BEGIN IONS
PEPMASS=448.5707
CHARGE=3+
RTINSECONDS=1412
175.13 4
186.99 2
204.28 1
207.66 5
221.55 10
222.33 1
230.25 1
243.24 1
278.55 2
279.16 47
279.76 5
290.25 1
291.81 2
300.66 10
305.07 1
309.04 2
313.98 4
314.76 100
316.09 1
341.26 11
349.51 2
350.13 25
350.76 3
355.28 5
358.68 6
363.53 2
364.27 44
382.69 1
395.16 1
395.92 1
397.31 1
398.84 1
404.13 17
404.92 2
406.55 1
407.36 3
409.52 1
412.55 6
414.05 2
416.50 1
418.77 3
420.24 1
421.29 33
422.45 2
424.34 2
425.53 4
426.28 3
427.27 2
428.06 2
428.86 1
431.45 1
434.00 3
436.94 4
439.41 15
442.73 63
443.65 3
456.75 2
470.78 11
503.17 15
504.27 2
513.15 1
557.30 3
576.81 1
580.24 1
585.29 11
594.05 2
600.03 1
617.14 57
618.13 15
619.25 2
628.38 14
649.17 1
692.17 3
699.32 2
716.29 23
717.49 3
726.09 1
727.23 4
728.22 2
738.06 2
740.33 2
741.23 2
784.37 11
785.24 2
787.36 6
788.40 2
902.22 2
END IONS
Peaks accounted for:
314.76	b3²⁺
442.73	precursor-H2O³⁺
617.14	y5
279.16	b2²⁺
364.27	b4²⁺
421.29	b5²⁺
350.13	y6-NH3²⁺ or y6-H2O²⁺
716.29	y6
404.13	y3
618.13	y5+i
503.17	y4
628.38	b3
585.29	b8²⁺
470.78	b6²⁺
221.55	b1²⁺
358.68	y6²⁺
787.36	y7
355.28	b4-H2O²⁺
727.23	b4
175.13	y1
557.30	b2
504.27	y4+i
788.40	y7+i
728.22	b4+i
Best hit: (tmtpro)-HDAVNVNDR
Certainty: 0.99
Modified residues: a TMTpro tag on the N-terminus
Elemental formula: C49[13C]7H91N17[15N]2O19
Calculated monoisotopic mass: 1342.6914 Da
Error: -0.9 ppm
Intensity explained: 76%
Bond coverage: 7 of 8
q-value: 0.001
Organism: Homo sapiens
Termini: one end was not made by the enzyme

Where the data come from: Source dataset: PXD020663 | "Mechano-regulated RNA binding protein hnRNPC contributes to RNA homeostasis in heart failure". Sampled organism(s): Homo sapiens. Digestion was done with trypsin. Measured on Orbitrap Fusion Lumos (CID). Fragment masses are of low resolution, good to about 0.5 m/z.